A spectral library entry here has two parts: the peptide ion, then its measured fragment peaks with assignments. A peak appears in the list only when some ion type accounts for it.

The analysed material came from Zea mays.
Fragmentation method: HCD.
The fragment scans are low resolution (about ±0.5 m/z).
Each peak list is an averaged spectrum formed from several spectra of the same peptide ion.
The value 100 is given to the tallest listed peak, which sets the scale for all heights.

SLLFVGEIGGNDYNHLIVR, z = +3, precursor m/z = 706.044
136.01 43 Imm-Y
173.15 100 a2
175.17 49 y1
183.11 23 b2-18
201.20 92 b2
274.19 21 y2
286.18 31 a3
296.21 27 b3-18
314.27 61 b3
387.32 46 y3
433.39 18 a4
461.38 21 b4
500.45 33 y4
572.48 19 y9^2
600.76 20 y10^2
629.54 84 y11^2
637.53 35 y5
686.07 67 y12^2
741.58 28 y13-18^2
751.53 38 y6
752.57 23 y6 iso1
779.09 81 y14^2
828.72 40 y15^2
902.33 26 y16^2
914.63 43 y7
915.56 20 y7 iso1
1029.70 32 y8
1143.71 19 y9
1200.72 30 y10
1201.63 17 y10 iso1
1257.72 96 y11
1258.81 45 y11 iso1
1370.79 21 y12
ID confidence: high, 99%

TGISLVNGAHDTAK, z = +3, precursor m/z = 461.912
147.19 20 y1
159.11 31 b2
201.18 70 y2-17
319.32 17 y3
359.21 7 b4
407.33 21 y8^2 or b9^2
434.29 20 y4
456.84 18 y9^2
513.41 8 y10^2
553.35 17 b6-18 or y5-18
556.90 9 y11^2
571.37 39 y5 or b6
642.40 13 y6
699.43 48 y7
700.41 9 y7 iso1
796.48 22 b9-17 or y8-17
813.46 100 y8
814.46 24 y8 iso1
894.58 8 y9-18
895.52 14 y9-17
912.49 52 y9
913.53 17 y9 iso1
1112.62 9 y11
ID confidence: high, 99%

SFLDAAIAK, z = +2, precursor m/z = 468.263
147.15 5 y1
200.22 2 y2-18
207.19 100 a2
218.20 14 y2
235.20 15 b2
331.32 7 y3
402.36 4 y4
456.36 3 y5-17
473.37 12 y5
474.34 2 y5 iso1
588.44 21 y6
589.41 4 y6 iso1
701.52 31 y7
702.52 7 y7 iso1
ID confidence: high, 99%